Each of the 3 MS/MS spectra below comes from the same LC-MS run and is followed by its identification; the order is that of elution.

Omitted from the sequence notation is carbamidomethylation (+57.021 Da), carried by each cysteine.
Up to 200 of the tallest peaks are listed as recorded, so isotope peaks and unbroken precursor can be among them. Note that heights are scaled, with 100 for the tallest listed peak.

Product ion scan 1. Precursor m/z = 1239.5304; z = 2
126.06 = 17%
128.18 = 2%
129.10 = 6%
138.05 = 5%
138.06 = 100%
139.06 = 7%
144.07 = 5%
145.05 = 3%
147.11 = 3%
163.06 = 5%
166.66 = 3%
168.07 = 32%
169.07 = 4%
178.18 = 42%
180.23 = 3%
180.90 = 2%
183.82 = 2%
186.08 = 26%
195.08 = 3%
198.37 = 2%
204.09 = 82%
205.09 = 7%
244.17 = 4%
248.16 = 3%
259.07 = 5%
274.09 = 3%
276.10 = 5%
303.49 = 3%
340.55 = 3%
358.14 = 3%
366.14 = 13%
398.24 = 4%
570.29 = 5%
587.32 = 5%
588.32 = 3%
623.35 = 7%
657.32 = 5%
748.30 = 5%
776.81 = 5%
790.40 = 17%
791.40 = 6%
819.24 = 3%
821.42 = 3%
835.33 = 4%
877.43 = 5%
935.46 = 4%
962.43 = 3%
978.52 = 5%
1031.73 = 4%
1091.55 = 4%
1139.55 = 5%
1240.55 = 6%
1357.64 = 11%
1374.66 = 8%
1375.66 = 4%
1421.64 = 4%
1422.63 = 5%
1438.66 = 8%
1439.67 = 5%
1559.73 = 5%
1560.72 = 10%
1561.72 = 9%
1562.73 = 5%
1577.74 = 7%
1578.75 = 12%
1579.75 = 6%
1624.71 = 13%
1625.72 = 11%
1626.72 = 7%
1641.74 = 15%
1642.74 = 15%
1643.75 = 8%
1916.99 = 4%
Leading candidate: QM[Oxidation]VENFSPNQTK with an N-glycan of about 1038 Da, composition not settled, taking the precursor as the M+1 isotope peak (prob. 90%)
Annotated peaks:
138.06  HexNAc fragment
204.09  HexNAc
168.07  HexNAc-2H2O
186.08  HexNAc-H2O
1641.74  Y1
1642.74  Y1 iso1
366.14  HexHexNAc
1643.75  Y1 iso2
1438.66  Y0
139.06  HexNAc fragment iso1
205.09  HexNAc iso1
129.10  y1-H2O
1439.67  Y0 iso1
144.07  HexNAc fragment
259.07  b2-NH3
748.30  b6-NH3
657.32  y6-NH3
587.32  y5
276.10  b2
570.29  y5-NH3
169.07  HexNAc-2H2O iso1
935.46  y8
835.33  b7-NH3
821.42  y7
358.14  b3-NH3
147.11  y1
588.32  y5 iso1
248.16  y2

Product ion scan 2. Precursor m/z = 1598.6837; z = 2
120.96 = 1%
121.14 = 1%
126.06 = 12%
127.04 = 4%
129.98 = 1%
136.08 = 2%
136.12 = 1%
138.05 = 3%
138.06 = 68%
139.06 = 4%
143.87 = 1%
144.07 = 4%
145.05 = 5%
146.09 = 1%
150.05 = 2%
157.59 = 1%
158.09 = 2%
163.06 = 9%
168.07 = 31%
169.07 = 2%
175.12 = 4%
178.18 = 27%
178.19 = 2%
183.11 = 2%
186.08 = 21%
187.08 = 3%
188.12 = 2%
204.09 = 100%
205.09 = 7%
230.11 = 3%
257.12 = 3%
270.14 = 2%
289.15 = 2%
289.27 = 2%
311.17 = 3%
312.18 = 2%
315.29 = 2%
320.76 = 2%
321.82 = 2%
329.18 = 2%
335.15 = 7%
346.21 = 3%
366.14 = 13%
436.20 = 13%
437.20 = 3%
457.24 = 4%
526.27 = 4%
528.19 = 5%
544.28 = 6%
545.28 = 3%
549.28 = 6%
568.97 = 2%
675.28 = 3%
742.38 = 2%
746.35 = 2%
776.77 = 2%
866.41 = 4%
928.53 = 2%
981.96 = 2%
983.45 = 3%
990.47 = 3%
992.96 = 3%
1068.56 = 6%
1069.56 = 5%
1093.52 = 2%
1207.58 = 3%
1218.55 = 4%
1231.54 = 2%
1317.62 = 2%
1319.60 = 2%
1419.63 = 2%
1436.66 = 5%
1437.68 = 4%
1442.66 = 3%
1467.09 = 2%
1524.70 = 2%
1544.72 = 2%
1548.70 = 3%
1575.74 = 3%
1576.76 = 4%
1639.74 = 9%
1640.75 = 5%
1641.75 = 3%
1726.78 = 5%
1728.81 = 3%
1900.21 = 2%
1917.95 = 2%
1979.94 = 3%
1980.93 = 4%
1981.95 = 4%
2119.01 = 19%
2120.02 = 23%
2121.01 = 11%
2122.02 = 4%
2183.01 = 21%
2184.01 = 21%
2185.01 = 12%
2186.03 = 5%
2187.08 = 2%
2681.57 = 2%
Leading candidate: VTQQSPTSM[Oxidation]NQVN[Glycan:HexNAc2Hex5]LTCR (prob. 90%)
Modifications: oxidation on M9 and an N-glycan of composition HexNAc2Hex5 on N13
Precursor error: +3.1 ppm
Annotated peaks:
204.09  HexNAc
138.06  HexNAc fragment
168.07  HexNAc-2H2O
186.08  HexNAc-H2O
2184.01  Y1 iso1
2183.01  Y1
366.14  HexHexNAc
436.20  y3
2185.01  Y1 iso2
205.09  HexNAc iso1
335.15  y2
544.28  b5
549.28  y4
2186.03  Y1 iso3
528.19  Hex2HexNAc
1436.66  y12
144.07  HexNAc fragment
1980.93  Y0 iso1
139.06  HexNAc fragment iso1
175.12  y1
457.24  b4
1981.95  Y0 iso2
1218.55  b11
526.27  b5-H2O
311.17  b3-H2O
257.12  internal-QQ
545.28  b5 iso1
675.28  internal-PTSM[Oxidation]NQ
1979.94  Y0
187.08  HexNAc-H2O iso1
230.11  internal-TQ
990.47  Y0^2+
437.20  y3 iso1
742.38  b7
1317.62  b12
1544.72  b14
1419.63  y12-NH3
169.07  HexNAc-2H2O iso1
329.18  b3
183.11  b2-H2O
158.09  y1-NH3
312.18  b3-H2O iso1

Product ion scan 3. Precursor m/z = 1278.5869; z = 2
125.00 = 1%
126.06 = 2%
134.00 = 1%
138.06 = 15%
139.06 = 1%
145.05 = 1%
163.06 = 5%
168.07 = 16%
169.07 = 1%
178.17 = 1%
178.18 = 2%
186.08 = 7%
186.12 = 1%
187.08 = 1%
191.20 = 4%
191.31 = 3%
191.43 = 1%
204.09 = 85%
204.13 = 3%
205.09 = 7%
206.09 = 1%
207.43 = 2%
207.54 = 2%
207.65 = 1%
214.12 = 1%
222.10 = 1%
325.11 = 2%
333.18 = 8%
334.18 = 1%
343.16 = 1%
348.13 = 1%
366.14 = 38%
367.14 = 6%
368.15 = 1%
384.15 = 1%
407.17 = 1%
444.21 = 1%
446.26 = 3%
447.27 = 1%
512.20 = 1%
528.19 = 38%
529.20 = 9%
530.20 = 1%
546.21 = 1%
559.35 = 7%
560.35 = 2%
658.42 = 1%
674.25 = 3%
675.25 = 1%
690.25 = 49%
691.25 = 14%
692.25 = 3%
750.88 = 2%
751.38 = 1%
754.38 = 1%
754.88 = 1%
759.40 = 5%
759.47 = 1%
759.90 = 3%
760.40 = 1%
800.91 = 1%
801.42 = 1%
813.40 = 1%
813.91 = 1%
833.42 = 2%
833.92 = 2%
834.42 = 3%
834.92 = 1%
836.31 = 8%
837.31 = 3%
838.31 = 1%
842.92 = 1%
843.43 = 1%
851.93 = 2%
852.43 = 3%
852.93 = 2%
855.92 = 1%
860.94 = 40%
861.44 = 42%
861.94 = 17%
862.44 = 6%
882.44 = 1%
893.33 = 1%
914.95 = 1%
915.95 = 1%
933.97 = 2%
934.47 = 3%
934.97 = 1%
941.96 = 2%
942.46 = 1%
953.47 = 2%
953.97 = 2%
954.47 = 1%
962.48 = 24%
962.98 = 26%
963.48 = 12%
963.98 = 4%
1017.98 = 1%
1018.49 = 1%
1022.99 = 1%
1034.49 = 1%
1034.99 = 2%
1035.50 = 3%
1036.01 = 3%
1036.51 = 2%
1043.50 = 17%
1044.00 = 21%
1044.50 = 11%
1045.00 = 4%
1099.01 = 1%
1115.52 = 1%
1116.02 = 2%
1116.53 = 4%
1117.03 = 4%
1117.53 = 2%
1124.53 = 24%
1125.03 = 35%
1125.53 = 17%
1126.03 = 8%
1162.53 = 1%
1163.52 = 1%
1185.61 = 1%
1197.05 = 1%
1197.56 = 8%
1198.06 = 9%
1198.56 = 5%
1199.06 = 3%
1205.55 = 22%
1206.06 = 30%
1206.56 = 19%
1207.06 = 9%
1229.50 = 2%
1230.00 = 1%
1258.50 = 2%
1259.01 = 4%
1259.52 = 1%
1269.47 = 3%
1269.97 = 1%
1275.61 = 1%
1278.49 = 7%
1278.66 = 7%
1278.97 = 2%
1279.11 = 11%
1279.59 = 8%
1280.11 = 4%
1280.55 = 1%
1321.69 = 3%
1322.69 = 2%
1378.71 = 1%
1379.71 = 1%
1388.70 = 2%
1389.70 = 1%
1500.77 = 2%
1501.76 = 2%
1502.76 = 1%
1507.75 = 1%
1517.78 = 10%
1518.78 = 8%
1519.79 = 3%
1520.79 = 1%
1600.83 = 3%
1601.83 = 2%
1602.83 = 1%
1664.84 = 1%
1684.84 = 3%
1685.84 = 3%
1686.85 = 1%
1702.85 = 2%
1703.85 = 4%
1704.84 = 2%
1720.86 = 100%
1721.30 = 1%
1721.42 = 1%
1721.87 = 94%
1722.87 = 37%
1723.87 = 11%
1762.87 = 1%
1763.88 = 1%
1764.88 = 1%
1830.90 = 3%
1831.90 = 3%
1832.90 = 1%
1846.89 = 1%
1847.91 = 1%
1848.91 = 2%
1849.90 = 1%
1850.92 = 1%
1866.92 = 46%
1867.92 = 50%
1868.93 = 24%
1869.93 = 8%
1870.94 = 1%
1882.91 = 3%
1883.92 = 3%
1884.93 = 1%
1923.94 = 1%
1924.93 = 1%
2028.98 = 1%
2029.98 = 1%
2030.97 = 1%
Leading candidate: NVETNNSTVLIEGK and an N-glycan of composition HexNAc2Hex3Fuc1 (+1038.375 Da), position not fixed by the fragments (prob. 90%)
Annotated peaks:
1720.86  Y1
1721.87  Y1 iso1
204.09  HexNAc
1867.92  Y1+Fuc iso1
1866.92  Y1+Fuc
861.44  Y1^2+ iso1
860.94  Y1^2+
528.19  Hex2HexNAc
366.14  HexHexNAc
1722.87  Y1 iso2
1125.03  Y4^2+ iso1
1206.06  Y5^2+ iso1
962.98  Y2^2+ iso1
1868.93  Y1+Fuc iso2
1124.53  Y4^2+
962.48  Y2^2+
1205.55  Y5^2+
1044.00  Y3^2+ iso1
1206.56  Y5^2+ iso2
1043.50  Y3^2+
1125.53  Y4^2+ iso2
861.94  Y1^2+ iso2
168.07  HexNAc-2H2O
138.06  HexNAc fragment
963.48  Y2^2+ iso2
1723.87  Y1 iso3
1044.50  Y3^2+ iso2
1517.78  Y0
1207.06  Y5^2+ iso3
529.20  Hex2HexNAc iso1
1518.78  Y0 iso1
333.18  y3
1126.03  Y4^2+ iso3
1869.93  Y1+Fuc iso3
205.09  HexNAc iso1
186.08  HexNAc-H2O
559.35  y5
367.14  HexHexNAc iso1
862.44  Y1^2+ iso3
759.40  Y0^2+
1045.00  Y3^2+ iso3
963.98  Y2^2+ iso3
934.47  Y1+Fuc^2+ iso1
204.13  y2
759.90  Y0^2+ iso1
446.26  y4
1036.01  Y2+Fuc^2+ iso1
1519.79  Y0 iso2
1035.50  Y2+Fuc^2+
933.97  Y1+Fuc^2+
1036.51  Y2+Fuc^2+ iso2
560.35  y5 iso1
530.20  Hex2HexNAc iso2
214.12  b2
760.40  Y0^2+ iso2
343.16  b3
169.07  HexNAc-2H2O iso1
334.18  y3 iso1
512.20  HexHexNAcFuc
1185.61  b11
444.21  internal-VETN
139.06  HexNAc fragment iso1
934.97  Y1+Fuc^2+ iso2
368.15  HexHexNAc iso2
447.27  y4 iso1
187.08  HexNAc-H2O iso1
186.12  y2-H2O
1520.79  Y0 iso3
206.09  HexNAc iso2

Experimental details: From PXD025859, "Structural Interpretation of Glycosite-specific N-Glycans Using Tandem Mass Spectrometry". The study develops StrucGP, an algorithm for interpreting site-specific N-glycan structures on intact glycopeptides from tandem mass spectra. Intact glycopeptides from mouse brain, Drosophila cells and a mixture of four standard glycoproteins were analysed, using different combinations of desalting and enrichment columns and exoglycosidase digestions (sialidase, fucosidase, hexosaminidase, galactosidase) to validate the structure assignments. Recorded for this sample: organism: Mus musculus; material: brain; treatment: hexosaminidase. Proteins were digested with trypsin. Spectra from Orbitrap Fusion Lumos, fragmentation method HCD.